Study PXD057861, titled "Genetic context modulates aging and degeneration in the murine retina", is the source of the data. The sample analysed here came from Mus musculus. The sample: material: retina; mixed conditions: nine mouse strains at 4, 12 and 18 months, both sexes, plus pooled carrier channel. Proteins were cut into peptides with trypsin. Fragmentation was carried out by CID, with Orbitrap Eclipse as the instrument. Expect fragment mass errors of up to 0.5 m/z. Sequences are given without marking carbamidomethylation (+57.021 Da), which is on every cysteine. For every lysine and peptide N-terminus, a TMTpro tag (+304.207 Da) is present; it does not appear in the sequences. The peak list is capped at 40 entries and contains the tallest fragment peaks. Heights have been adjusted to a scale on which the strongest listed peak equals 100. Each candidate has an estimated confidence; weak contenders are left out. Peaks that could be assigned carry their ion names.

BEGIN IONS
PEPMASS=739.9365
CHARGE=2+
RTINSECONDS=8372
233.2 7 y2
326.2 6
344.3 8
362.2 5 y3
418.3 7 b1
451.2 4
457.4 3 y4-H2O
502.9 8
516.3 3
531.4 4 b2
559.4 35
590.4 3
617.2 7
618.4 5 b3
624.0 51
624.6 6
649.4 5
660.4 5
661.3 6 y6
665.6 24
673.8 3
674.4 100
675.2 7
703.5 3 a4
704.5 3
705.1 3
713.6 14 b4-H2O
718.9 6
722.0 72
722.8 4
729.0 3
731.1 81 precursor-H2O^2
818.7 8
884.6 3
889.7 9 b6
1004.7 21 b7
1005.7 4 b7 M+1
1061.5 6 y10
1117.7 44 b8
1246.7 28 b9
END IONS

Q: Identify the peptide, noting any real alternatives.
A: ILSISADIETI (almost certain, 99%)

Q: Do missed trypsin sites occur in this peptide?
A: No.

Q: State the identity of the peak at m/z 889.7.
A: m/z 889.7 is due to b6, that is, the first 6 residues (ILSISA), charge 1+.